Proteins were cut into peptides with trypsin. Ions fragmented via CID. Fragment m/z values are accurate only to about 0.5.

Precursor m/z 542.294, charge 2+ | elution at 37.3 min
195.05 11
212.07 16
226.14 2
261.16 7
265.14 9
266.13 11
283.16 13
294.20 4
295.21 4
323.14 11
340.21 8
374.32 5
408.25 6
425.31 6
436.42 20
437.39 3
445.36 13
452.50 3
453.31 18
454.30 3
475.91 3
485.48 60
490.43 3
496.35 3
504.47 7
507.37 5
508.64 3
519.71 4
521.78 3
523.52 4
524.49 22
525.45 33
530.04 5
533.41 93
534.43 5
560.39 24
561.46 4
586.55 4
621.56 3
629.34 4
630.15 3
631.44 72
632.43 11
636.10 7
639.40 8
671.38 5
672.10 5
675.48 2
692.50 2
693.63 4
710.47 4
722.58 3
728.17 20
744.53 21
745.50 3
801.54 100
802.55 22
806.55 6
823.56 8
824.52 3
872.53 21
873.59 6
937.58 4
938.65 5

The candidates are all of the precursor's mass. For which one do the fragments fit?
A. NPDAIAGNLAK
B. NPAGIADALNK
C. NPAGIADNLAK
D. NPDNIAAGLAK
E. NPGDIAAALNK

(B)
b and y ions matched in the spectrum: 7 for A, 19 for B, 15 for C, 7 for D and 13 for E.

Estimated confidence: 99%
Annotation: 801.54 y8+, 533.41 p-H2O++, 631.44 y6+, 485.48 y10++, 560.39 y5+, 524.49 b6+, 802.55 y8+ M+1, 872.53 y9+, 744.53 y7+, 453.31 b5+, 212.07 b2+, 445.36 y4+, 283.16 b3+, 266.13 b3-NH3+, 195.05 b2-NH3+, 323.14 b4-NH3+, 632.43 y6+ M+1, 265.14 b3-H2O+, 340.21 b4+, 823.56 b9+, 639.40 b7+, 261.16 y2+, 873.59 y9+ M+1, 425.31 a5+, 806.55 b9-NH3+, 507.37 b6-NH3+, 374.32 y3+, 710.47 b8+, 561.46 y5+ M+1, 937.58 b10+, 745.50 y7+ M+1, 824.52 b9+ M+1, 454.30 b5+ M+1, 496.35 a6+, 692.50 b8-H2O+